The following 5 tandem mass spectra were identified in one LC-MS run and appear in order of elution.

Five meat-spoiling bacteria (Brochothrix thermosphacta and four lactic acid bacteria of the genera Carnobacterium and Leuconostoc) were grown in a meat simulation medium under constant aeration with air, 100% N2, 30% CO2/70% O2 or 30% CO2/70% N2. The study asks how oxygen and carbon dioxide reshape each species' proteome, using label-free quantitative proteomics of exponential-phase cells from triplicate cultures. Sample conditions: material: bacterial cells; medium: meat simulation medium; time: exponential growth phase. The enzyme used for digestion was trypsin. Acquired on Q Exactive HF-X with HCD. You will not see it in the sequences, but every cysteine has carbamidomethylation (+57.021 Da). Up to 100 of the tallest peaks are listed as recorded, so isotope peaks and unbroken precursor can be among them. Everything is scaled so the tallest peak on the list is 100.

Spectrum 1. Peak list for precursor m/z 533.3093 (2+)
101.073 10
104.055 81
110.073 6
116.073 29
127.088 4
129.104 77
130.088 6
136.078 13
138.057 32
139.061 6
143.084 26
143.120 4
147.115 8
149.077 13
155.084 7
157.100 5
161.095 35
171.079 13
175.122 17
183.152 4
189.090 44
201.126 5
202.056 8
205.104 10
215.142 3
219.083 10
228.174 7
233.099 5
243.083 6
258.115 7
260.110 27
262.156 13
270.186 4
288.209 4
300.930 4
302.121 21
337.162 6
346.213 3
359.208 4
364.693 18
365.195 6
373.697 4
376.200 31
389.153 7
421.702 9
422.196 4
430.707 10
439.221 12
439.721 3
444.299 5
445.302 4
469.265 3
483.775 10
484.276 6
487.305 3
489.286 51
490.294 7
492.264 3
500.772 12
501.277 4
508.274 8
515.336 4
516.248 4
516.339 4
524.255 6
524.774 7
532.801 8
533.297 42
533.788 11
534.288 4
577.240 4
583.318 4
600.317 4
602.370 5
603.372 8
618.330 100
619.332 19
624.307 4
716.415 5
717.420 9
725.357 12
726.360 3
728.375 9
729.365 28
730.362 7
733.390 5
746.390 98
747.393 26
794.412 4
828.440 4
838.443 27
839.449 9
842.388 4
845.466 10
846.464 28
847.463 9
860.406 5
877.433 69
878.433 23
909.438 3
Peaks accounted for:
- y1, 147.115
- y3, 346.213
- y5, 624.307
- y6, 725.357
- y7, 838.443
- y8²⁺, 483.775
- b2, 228.174
- y1-H2O, 129.104
- y1-NH3, 130.088
- y2-NH3, 201.126
- Imm-Q, 101.073
- Imm-Y, 136.078
- y8²⁺ isotope, 484.276
- y6 isotope, 726.360
- y7 isotope, 839.449
Matches: {"VKLTYDQAK": "fairly confident"}
Likely also present: AM(ox)ENSAGVLR/2 at m/z 532.27, with y1 175.122, b2 219.083, y2 288.209, y4 444.299, y5 515.336, y6 602.370, y7 716.415, y8 845.466

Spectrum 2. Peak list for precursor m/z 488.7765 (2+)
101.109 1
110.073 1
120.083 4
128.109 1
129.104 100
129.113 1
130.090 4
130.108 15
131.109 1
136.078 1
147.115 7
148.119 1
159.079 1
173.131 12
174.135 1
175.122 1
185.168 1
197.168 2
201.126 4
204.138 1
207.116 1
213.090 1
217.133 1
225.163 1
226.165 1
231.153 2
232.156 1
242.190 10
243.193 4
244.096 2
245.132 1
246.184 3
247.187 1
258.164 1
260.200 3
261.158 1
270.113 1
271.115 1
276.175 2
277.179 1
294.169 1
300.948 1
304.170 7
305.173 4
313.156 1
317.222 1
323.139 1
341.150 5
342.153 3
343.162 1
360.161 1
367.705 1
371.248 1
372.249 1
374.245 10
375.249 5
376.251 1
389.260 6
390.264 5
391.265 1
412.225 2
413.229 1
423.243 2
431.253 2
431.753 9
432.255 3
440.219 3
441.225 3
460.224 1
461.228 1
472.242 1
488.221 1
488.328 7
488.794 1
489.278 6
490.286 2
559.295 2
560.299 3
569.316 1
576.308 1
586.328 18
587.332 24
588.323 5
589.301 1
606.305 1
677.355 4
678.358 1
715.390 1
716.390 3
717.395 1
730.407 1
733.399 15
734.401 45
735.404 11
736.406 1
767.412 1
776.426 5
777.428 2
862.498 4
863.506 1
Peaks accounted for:
- y1, 147.115
- y2, 204.138
- y3, 261.158
- y4, 374.245
- y6, 576.308
- y7, 677.355
- y8, 776.426
- b2, 201.126
- b7, 716.390
- y1-H2O, 129.104
- y1-NH3, 130.090
- y5-NH3, 472.242
- a2, 173.131
- Imm-K, 101.109
- y1-H2O isotope, 130.108
- y1 isotope, 148.119
- a2 isotope, 174.135
- y4 isotope, 375.249
- y4 2nd isotope, 376.251
- y7 isotope, 678.358
- b7 isotope, 717.395
- y8 isotope, 777.428
Matches: {"SIVTSDLGGK": "fairly confident"}

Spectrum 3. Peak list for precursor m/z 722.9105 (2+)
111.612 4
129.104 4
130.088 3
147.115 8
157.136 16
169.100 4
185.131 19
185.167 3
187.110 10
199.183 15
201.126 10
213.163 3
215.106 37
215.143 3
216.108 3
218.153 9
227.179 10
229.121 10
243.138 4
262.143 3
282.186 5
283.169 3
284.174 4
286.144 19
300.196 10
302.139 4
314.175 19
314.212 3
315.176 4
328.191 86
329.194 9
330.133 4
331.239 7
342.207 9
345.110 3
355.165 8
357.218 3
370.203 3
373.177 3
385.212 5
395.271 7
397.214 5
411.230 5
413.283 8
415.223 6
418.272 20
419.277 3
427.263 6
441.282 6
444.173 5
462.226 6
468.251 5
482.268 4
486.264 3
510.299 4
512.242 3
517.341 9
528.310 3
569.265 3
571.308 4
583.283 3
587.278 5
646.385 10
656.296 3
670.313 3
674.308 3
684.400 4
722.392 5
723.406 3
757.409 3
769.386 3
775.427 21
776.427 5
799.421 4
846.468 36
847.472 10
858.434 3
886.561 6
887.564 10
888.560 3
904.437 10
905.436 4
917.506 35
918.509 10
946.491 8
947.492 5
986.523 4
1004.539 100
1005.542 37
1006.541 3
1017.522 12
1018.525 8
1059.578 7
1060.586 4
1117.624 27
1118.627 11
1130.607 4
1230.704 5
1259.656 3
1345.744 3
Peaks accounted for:
- y1, 147.115
- y2, 218.153
- y3, 331.239
- y4, 418.272
- y5, 517.341
- y6, 646.385
- y7, 775.427
- y8, 846.468
- y9, 917.506
- y10, 1004.539
- y11, 1117.624
- y12, 1230.704
- y13, 1345.744
- b2, 215.106
- b3, 328.191
- b5, 528.310
- y1-H2O, 129.104
- y1-NH3, 130.088
- y2-NH3, 201.126
- y3-NH3, 314.212
- y8-NH3²⁺, 415.223
- y10-H2O, 986.523
- b5-H2O, 510.299
- a2, 187.110
- a3, 300.196
- LA-CO internal, 157.136
- LA internal, 185.131
- LL-CO internal, 199.183
- LL internal, 227.179
- DL internal, 229.121
- AEE internal, 330.133
- DLL internal, 342.207
- b2 isotope, 216.108
- b3 isotope, 329.194
- y4 isotope, 419.277
- y7 isotope, 776.427
- y8 isotope, 847.472
- y9 isotope, 918.509
- y10 isotope, 1005.542
- y10 2nd isotope, 1006.541
- y11 isotope, 1118.627
Matches: {"VDLLSAAEEVSLAK": "confident"}
Likely also present: GDLVLFDLGVMHK/2 at m/z 722.40, with y2 284.174, b3 286.144, b4 385.212, y5 571.308, y6 684.400, y7 799.421, y8 946.491, y9 1059.578

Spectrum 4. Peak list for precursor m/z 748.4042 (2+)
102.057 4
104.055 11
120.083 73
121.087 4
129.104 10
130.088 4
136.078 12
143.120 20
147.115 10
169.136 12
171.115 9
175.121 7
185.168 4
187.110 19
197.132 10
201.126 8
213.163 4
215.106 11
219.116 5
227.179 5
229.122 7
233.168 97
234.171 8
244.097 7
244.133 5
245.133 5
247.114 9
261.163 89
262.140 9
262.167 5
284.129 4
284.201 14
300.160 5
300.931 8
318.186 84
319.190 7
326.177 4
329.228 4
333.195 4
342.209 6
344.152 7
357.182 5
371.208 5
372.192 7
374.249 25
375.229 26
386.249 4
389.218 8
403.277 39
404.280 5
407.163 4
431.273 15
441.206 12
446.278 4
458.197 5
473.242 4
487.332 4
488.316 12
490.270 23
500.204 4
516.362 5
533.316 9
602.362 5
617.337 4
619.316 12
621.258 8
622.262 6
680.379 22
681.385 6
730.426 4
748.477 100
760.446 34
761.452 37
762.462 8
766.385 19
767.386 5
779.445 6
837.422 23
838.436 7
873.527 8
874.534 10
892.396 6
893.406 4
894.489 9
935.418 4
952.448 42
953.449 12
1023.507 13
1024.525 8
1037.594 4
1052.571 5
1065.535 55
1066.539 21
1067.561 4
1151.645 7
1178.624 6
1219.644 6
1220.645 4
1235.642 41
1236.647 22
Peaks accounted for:
- y1, 147.115
- y3, 389.218
- y4, 490.270
- y5, 619.316
- y6, 766.385
- y7, 837.422
- y8, 952.448
- y9, 1065.535
- y10, 1178.624
- b2, 261.163
- b3, 318.186
- b4, 431.273
- b7, 730.426
- b11, 1235.642
- y1-H2O, 129.104
- y1-NH3, 130.088
- y2-NH3, 244.133
- y3-H2O, 371.208
- y3-NH3, 372.192
- y4-NH3, 473.242
- y8-NH3, 935.418
- a2, 233.168
- a4, 403.277
- LG-CO internal, 143.120
- LG internal, 171.115
- LD-CO internal, 201.126
- AF internal, 219.116
- IL internal, 227.179
- LD internal, 229.122
- LGI internal, 284.201
- LDA internal, 300.160
- ILD internal, 342.209
- Imm-E, 102.057
- Imm-F, 120.083
- Imm-F isotope, 121.087
- a2 isotope, 234.171
- b2 isotope, 262.167
- b3 isotope, 319.190
- a4 isotope, 404.280
- y6 isotope, 767.386
- y8 isotope, 953.449
- y9 isotope, 1066.539
- b11 isotope, 1236.647
Matches: {"FLGILDAFETQNK": "confident"}
Likely also present: DVENYIPFEVLR/2 at m/z 747.40, with y1 175.121, b2 215.106, b3 344.152, b4 458.197, b5 621.258, y6 760.446, y7 873.527

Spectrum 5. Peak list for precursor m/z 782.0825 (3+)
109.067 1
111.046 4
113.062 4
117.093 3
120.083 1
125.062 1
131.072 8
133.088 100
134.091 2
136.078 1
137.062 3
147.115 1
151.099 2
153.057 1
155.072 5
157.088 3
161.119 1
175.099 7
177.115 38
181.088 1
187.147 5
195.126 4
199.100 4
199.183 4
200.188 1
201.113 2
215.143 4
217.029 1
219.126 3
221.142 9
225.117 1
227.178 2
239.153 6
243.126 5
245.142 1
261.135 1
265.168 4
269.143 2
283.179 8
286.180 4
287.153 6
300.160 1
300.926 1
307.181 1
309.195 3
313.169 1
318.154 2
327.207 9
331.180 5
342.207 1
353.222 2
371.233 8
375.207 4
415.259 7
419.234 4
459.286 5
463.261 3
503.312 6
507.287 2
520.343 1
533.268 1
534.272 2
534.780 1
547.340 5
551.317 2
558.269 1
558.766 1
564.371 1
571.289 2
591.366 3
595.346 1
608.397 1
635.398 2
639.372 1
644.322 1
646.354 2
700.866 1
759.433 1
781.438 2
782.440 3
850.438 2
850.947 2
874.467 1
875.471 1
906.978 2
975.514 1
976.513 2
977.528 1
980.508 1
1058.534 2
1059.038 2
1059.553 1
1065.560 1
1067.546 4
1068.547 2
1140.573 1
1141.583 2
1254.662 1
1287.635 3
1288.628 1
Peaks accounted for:
- y9, 1067.546
- y9²⁺, 534.272
- y11, 1287.635
- y11²⁺, 644.322
- y12²⁺, 700.866
- y15²⁺, 850.438
- y16²⁺, 906.978
- y17²⁺, 980.508
- y19²⁺, 1065.560
- b2, 215.143
- b3, 286.180
- a2, 187.147
- Imm-Y, 136.078
- y15²⁺ isotope, 850.947
- y9 isotope, 1068.547
- y11 isotope, 1288.628
Matches: {"TLAVM(ox)LGELLGYPAHMEDLVR": "fairly confident"}
Likely also present: LIDEGRTPEEILTDILGDDVK/3 at m/z 781.09, with y1 147.115, b2 227.178, b3 342.207, y5 533.268, y6 646.354, y7 759.433, y8 874.467, y9 975.514, b10 1140.573